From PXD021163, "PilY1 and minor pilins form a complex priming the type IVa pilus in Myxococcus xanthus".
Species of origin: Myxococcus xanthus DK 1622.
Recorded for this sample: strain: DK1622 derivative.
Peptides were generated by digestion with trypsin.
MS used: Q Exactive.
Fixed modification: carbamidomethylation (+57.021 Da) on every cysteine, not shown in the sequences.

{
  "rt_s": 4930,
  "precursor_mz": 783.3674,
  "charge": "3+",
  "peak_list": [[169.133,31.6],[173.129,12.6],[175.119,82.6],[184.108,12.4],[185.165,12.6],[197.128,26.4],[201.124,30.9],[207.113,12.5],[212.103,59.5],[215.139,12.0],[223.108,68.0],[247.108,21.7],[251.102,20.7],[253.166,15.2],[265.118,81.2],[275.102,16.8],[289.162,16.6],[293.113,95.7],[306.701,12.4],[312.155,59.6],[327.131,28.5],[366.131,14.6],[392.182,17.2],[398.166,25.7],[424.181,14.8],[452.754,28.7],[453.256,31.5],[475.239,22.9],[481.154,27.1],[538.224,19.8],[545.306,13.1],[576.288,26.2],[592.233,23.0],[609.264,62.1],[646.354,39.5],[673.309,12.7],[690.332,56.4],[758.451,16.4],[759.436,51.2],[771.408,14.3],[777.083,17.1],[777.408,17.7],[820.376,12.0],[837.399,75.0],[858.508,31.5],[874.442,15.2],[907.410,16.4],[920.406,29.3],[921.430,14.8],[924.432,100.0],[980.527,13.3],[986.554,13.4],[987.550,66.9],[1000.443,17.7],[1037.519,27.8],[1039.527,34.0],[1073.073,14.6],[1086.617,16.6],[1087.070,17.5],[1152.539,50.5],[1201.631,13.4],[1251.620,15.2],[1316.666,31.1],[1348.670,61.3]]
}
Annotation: 175.119 is y1 +R; 289.162 is y2 +N; 475.239 is y3 +W; 576.288 is y4 +T; 690.332 is y5 +N; 837.399 is y6 +F; 924.432 is y7 +S; 1037.519 is y8 +L; 1152.539 is y9 +D; 1251.620 is y10 +V; 1348.670 is y11 +P; 293.113 is b2 +EY; 392.182 is b3 +V; 1000.443 is b9; 673.309 is y5-NH3; 820.376 is y6-NH3; 907.410 is y7-NH3; 921.430 is y16-H2O++; 275.102 is b2-H2O; 265.118 is a2; 169.133 is int(VP-CO); 173.129 is int(LS-CO); 184.108 is int(PN-CO); 197.128 is int(VP); 201.124 is int(LS); 212.103 is int(PN); 312.155 is int(PVD); 327.131 is int(NPD); 398.166 is int(PDNA); 424.181 is int(PNPD); 538.224 is int(PNPDN); 609.264 is int(PNPDNA)
Top candidate: EYVPNPDNAPVDLSFNTWNR, near certain, 99%
Mods: none; Chemical formula: C105H150N28O34; Precursor error: -2.8 ppm; Cleavages seen: 13 of 19; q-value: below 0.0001; Protein match: Peptidase M1 membrane alanine aminopeptidase domain-containing protein (MXAN_3159, Q1D7L1); Location: 526-545; Measured neutral mass: 2347.080 Da; Stretches of unproven order: E1-Y2, P4-A9